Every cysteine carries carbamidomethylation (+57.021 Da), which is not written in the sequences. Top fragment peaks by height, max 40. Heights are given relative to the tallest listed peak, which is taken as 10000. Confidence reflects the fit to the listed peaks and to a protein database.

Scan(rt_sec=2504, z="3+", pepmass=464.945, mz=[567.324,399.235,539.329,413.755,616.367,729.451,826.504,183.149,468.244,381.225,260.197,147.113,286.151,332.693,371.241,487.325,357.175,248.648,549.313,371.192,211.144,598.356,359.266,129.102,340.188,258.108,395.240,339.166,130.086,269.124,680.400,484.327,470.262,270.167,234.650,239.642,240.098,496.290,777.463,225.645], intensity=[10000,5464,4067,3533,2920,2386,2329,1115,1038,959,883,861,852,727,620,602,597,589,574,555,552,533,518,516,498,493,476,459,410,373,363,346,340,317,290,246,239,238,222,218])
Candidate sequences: {"ERLPAPLEQVLK": "99%"}
Chemical formula: C63H109N17O18 | Calculated monoisotopic mass: 1391.8136 Da | Matched intensity: 97%
Fragment assignments:
  147.113 y1 +K
  260.197 y2 +L
  359.266 y3 +V
  487.325 y4 +Q
  616.367 y5 +E
  729.451 y6 +L
  826.504 y7 +P
  413.755 y7²⁺
  286.151 b2 +ER
  399.235 b3 +L
  496.290 b4 +P
  248.648 b4²⁺
  567.324 b5 +A
  332.693 b6²⁺ +P
  777.463 b7 +L
  129.102 y1-H2O
  130.086 y1-NH3
  598.356 y5-H2O
  269.124 b2-NH3
  381.225 b3-H2O
  239.642 b4-H2O²⁺
  549.313 b5-H2O
  371.241 a3
  539.329 a5
  183.149 int. LP-CO
  211.144 int. LP
  240.098 int. EQ-H2O
  258.108 int. EQ
  339.166 int. EQV-H2O
  340.188 int. PLE
  357.175 int. EQV
  371.192 int. LEQ
  468.244 int. PLEQ
  470.262 int. LEQV
  680.400 int. PLEQVL

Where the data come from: Experimental condition: run type: standard. Dissociation method: HCD. These are synthetic peptides, not a digest.